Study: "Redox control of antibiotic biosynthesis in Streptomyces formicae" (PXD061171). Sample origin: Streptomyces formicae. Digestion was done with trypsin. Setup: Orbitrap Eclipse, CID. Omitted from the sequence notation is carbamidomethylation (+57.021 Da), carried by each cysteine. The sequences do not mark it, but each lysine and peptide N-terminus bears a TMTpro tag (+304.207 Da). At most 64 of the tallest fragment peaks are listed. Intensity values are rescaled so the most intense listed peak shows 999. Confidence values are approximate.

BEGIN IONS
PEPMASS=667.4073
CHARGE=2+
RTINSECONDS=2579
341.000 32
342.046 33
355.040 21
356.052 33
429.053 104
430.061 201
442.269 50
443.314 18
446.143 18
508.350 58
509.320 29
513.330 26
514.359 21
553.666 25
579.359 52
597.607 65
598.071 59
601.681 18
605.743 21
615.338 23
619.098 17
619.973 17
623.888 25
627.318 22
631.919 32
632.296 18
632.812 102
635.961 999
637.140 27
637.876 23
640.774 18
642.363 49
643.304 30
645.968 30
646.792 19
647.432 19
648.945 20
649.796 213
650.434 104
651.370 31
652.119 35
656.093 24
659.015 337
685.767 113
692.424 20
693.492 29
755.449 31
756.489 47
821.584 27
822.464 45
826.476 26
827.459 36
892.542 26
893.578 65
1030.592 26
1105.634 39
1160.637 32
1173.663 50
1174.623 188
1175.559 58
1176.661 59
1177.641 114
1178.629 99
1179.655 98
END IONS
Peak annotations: y2 508.350; y3 579.359; y6 892.542; b1 442.269; b2 513.330; b3 642.363; b4 755.449; b5 826.476
ID: HAEIAGK 0.80
Observed mass: 1332.800 Da